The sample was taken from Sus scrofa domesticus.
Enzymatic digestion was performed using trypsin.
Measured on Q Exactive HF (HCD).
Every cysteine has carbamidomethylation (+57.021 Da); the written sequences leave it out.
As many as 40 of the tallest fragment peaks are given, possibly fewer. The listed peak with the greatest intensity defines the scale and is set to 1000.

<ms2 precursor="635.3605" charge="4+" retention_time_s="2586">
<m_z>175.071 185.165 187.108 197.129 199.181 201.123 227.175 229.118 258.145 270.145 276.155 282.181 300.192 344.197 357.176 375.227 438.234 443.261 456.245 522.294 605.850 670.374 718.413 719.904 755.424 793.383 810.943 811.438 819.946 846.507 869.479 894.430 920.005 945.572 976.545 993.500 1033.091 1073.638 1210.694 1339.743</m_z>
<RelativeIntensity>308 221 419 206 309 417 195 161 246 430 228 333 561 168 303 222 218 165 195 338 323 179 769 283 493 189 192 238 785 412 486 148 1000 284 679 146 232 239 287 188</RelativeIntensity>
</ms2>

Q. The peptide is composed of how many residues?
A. 23 residues in total.

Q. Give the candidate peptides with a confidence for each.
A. SSISVILTVEAVEHQVKPVFVEK
Probability correct: 99%

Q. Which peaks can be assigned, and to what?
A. {"276.155": "y2", "375.227": "y3", "522.294": "y4", "718.413": "y6", "846.507": "y7", "945.572": "y8", "1073.638": "y9", "1210.694": "y10", "605.850": "y10^2+", "1339.743": "y11", "670.374": "y11^2+", "719.904": "y12^2+", "755.424": "y13^2+", "819.946": "y14^2+", "869.479": "y15^2+", "920.005": "y16^2+", "976.545": "y17^2+", "1033.091": "y18^2+", "175.071": "b2", "258.145": "y2-H2O", "810.943": "y14-H2O^2+", "811.438": "y14-NH3^2+", "270.145": "b3-H2O", "357.176": "b4-H2O", "456.245": "b5-H2O", "187.108": "internal SV", "197.129": "internal PV", "199.181": "internal IL-CO", "201.123": "internal SI", "227.175": "internal IL", "229.118": "internal VE", "282.181": "internal ISV-H2O", "300.192": "internal ISV", "344.197": "internal PVF"}

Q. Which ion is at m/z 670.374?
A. The peak at m/z 670.374 is assigned to y11^2+, which represents the last 11 residues (EHQVKPVFVEK), charge 2+.